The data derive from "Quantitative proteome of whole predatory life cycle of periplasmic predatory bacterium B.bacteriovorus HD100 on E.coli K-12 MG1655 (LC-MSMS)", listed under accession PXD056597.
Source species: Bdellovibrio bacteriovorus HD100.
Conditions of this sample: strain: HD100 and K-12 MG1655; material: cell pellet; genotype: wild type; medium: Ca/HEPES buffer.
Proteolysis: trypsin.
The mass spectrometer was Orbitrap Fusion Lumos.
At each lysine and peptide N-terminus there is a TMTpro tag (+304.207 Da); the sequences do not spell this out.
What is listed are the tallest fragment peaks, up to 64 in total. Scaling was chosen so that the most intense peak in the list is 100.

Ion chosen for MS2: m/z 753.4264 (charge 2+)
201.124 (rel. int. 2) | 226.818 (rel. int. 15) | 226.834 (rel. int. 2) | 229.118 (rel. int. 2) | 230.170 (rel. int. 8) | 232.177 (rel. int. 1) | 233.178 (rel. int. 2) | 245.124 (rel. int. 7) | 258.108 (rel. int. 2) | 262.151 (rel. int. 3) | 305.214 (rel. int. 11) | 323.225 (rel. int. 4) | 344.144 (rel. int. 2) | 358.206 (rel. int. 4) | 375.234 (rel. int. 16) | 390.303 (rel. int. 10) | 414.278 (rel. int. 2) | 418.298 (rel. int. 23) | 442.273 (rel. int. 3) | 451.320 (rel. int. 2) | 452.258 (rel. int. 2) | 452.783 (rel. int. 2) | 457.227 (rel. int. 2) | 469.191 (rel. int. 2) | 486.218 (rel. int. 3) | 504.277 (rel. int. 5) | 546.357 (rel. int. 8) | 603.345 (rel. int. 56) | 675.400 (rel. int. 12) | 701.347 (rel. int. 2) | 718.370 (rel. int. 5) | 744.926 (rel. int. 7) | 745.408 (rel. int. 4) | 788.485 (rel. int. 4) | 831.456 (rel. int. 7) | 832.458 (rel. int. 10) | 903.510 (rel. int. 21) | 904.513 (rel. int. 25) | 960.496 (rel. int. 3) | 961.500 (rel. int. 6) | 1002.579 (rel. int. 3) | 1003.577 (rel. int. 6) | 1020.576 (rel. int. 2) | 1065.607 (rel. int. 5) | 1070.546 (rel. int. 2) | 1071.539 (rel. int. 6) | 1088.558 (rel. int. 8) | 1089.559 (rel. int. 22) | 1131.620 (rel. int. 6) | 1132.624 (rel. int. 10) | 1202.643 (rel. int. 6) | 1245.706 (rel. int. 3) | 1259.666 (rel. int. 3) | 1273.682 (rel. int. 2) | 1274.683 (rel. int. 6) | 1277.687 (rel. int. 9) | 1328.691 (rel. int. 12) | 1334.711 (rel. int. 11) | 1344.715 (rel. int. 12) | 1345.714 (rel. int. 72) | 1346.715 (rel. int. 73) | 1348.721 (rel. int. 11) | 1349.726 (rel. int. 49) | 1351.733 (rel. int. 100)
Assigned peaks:
mz,ion
245.124,y2-NH3
262.151,y2
305.214,intact tag
344.144,internal DVE
358.206,y3-NH3
375.234,y3
390.303,a1
418.298,b1
457.227,internal EIDV
486.218,internal QEID
504.277,y4
546.357,b2
603.345,y5
675.400,b3
701.347,y6-NH3
718.370,y6
788.485,b4
831.456,y7
903.510,b5
960.496,y8
1002.579,b6
1070.546,y9-H2O
1071.539,y9-NH3
1088.558,y9
1131.620,b7
Leading candidate: IQEIDVELSR
Assignment confidence: 0.99
Next best: none found
Monoisotopic mass: 1504.8422 Da
Precursor mass error: -2.6 ppm
Bonds covered: 8 of 9
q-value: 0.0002
Source protein: PLD phosphodiesterase domain-containing protein (Bd1257, Q6MNJ6)
Position in protein: 38-47
Species: Bdellovibrio bacteriovorus
Precursor neutral mass: 1504.838 Da